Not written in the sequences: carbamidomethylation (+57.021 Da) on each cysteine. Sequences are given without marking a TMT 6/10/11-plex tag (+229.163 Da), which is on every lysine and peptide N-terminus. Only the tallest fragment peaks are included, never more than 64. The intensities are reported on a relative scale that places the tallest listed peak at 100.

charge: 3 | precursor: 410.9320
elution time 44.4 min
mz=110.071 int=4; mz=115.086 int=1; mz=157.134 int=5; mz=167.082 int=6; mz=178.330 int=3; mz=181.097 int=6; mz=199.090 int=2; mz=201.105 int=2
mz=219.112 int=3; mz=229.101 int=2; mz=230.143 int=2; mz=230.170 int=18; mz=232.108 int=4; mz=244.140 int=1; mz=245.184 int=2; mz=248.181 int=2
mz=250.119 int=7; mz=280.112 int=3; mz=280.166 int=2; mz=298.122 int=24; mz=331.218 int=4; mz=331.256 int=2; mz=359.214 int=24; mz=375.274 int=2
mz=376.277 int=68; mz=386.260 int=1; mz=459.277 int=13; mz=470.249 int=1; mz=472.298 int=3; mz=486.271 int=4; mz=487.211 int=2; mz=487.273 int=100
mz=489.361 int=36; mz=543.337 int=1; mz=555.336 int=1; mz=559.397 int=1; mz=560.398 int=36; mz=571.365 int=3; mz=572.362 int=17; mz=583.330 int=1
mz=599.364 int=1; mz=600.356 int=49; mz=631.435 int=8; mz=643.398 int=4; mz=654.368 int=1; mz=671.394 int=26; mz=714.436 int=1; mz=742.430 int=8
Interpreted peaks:
376.28	y1
489.36	y2
245.18	y2^2+
560.40	y3
631.44	y4
359.21	b1
487.27	b2
600.36	b3
671.39	b4
742.43	b5
470.25	b2-NH3
583.33	b3-NH3
654.37	b4-NH3
331.22	a1
459.28	a2
572.36	a3
643.40	a4
714.44	a5
230.17	whole tag
Peptide: EQLAALK
How sure: very strong, 99%
Other contenders: none close
PTMs: only the fixed ones
Formula: C50[13C]8H101N11[15N]2O15
Calculated monoisotopic mass: 1229.7749 Da
Matched intensity: 81%
Backbone bonds with an ion: 6 of 6
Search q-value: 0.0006
Species: Homo sapiens
Order not shown by the fragments: none

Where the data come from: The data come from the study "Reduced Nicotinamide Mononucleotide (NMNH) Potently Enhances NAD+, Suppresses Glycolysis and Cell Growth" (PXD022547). The material is from Homo sapiens. Conditions of this sample: material: cultured cells. The protease used was trypsin. Tandem mass spectra were obtained on Orbitrap Fusion Lumos by means of HCD fragmentation.